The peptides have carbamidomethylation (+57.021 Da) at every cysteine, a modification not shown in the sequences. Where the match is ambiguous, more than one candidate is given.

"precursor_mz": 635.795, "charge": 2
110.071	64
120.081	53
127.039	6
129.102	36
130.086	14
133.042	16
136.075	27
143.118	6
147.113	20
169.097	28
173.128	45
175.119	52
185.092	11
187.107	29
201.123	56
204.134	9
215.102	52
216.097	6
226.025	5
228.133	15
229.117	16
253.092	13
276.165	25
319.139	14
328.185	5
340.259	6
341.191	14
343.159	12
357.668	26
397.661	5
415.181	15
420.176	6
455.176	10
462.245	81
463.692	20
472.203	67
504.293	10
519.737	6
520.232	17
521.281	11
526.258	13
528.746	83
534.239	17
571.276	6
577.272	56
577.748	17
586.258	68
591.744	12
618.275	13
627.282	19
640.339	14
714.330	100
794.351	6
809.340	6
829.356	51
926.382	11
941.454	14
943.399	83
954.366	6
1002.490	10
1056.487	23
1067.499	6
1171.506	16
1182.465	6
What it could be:
1) VDINDHDWTR | 99%
Modifications: none
Share of listed intensity explained: 69%
Precursor neutral mass: 1269.575 Da
Stretches of unproven order: none
Peaks accounted for: imm. H = 110.071, y1 = 175.119, a2 = 187.107, DI-CO internal = 201.123, b2 = 215.102, IN internal = 228.133, DI internal = 229.117, DH internal = 253.092, y2 = 276.165, b3 = 328.185, DIN internal = 343.159, y5²⁺ = 357.668, y6²⁺ = 415.181, y3 = 462.245, y7-NH3²⁺ = 463.692, y7²⁺ = 472.203, y8-H2O²⁺ = 519.737, y8-NH3²⁺ = 520.232, y8²⁺ = 528.746, y4 = 577.272, y9-NH3²⁺ = 577.748, y9²⁺ = 586.258, prec-NH3²⁺ = 627.282, y5 = 714.330, b7 = 809.340, y6 = 829.356, y7 = 943.399, y8 = 1056.487, y9 = 1171.506

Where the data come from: Sample organism: Homo sapiens. Conditions of this sample: material: seminal plasma. Ions fragmented via HCD.